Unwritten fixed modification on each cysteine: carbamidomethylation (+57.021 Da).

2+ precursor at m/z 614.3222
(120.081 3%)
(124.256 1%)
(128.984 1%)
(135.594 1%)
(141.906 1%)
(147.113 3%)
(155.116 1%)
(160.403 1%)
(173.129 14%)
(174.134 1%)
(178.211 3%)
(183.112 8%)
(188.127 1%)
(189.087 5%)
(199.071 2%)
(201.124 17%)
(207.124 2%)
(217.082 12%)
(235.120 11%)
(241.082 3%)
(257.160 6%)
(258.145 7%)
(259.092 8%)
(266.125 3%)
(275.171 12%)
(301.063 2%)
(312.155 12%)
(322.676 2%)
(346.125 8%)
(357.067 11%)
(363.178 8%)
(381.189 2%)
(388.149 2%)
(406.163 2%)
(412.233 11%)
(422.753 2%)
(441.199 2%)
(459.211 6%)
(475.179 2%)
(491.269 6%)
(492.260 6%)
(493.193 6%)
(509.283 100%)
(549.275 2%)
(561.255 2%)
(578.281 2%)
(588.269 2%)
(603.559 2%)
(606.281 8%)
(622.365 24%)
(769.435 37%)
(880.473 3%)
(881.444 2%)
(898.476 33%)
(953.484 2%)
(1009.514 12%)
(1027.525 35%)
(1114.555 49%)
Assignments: 147.113 y1 +K | 275.171 y2 +Q | 412.233 y3 +H | 509.283 y4 +P | 622.365 y5 +L | 769.435 y6 +F | 898.476 y7 +E | 1027.525 y8 +E | 1114.555 y9 +S | 201.124 b2 +LS | 459.211 b4 +EE | 606.281 b5 +F | 953.484 b8 +LPH | 257.160 y2-H2O | 258.145 y2-NH3 | 492.260 y4-NH3 | 880.473 y7-H2O | 881.444 y7-NH3 | 1009.514 y8-H2O | 549.275 y9-NH3^2 | 183.112 b2-H2O | 312.155 b3-H2O | 441.199 b4-H2O | 588.269 b5-H2O | 173.129 a2 | 578.281 a5 | 189.087 internal SE-CO | 199.071 internal SE-H2O | 207.124 internal PH-CO | 217.082 internal SE | 235.120 internal PH | 241.082 internal EE-H2O | 259.092 internal EE | 266.125 internal HQ | 346.125 internal SEE | 363.178 internal PHQ | 388.149 internal EEF-H2O | 406.163 internal EEF | 493.193 internal SEEF | 120.081 F immonium | 174.134 a2 iso1
Matches:
#1 LSEEFLPHQK	confident
Calculated mass: 1226.6295 Da | Error: +0.3 ppm | Intensity explained: 92% | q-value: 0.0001

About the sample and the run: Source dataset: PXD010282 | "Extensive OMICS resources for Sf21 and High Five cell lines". The study's record names Spodoptera frugiperda and Trichoplusia ni. Conditions of this sample: strain: High Five; material: cells; extract: tryptic peptides, high pH reversed-phase prefractionated; method: MaxQuant Andromeda peak list, HCD FTMS. Digestion of the proteins employed trypsin. These are deconvoluted peaks, so an ion of higher charge, the precursor included, can appear at its 1+ m/z.